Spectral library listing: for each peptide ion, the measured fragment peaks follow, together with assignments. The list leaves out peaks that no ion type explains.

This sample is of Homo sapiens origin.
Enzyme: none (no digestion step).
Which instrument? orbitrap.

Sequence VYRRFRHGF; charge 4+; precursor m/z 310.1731
[120.081, 1000] (F immonium), [136.076, 249] (Y immonium), [166.087, 183] (y1), [223.108, 92] (y2), [353.198, 77] (b5-NH3²⁺)
[499.778, 16] (b7-NH3²⁺), [516.270, 18] (y4), [557.333, 16] (b4-H2O), [623.341, 23] (internal YRRF), [861.488, 75] (b6-NH3)
[878.515, 134] (b6), [987.577, 358] (a7), [1015.569, 146] (b7), [1121.575, 129] (y8-NH3), [1138.603, 191] (y8)
Posterior probability: 98%

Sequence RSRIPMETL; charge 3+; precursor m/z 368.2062
[84.045, 43] (E-H2O immonium), [86.097, 916] (L/I immonium), [102.055, 63] (E immonium), [104.053, 81] (M immonium), [132.102, 377] (y1)
[215.139, 12] (y2-H2O), [233.150, 36] (y2), [257.166, 44] (b4²⁺), [305.691, 14] (b5²⁺), [400.242, 16] (b3)
[496.298, 84] (b4-NH3), [713.424, 226] (a6), [741.418, 251] (b6), [842.465, 580] (a7), [870.461, 1000] (b7)
[943.513, 894] (a8), [953.499, 475] (b8-H2O), [971.507, 417] (b8)
Posterior probability: 99%

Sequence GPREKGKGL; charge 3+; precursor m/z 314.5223
[70.066, 373] (P immonium), [84.081, 748] (K-NH3 immonium), [86.097, 760] (L/I immonium), [127.087, 100] (a2), [132.102, 68] (y1)
[243.157, 45] (y5-NH3²⁺), [251.670, 37] (y5²⁺), [311.182, 51] (b3), [368.709, 32] (b7-NH3²⁺), [374.240, 135] (y4)
[396.727, 62] (b8-H2O²⁺), [397.220, 39] (b8-NH3²⁺), [412.229, 67] (a4), [414.244, 62] (internal REK), [440.224, 78] (b4)
[442.769, 87] (y8²⁺), [568.318, 47] (b5), [625.343, 49] (b6), [753.435, 348] (b7), [787.478, 123] (y7)
[810.456, 166] (b8), [884.531, 314] (y8), [941.552, 1000] (p)
Posterior probability: 99%

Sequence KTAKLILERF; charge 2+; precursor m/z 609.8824
[86.097, 315] (L/I immonium), [120.081, 234] (F immonium), [230.150, 103] (b2), [301.187, 89] (b3), [322.187, 85] (y2)
[429.281, 149] (b4), [524.354, 90] (b5-H2O), [542.365, 73] (b5), [564.314, 294] (y4), [677.399, 726] (y5)
[790.482, 948] (y6), [918.578, 515] (y7), [989.615, 945] (y8), [1053.679, 228] (b9), [1072.644, 91] (y9-H2O)
[1090.662, 1000] (y9)
Posterior probability: 99%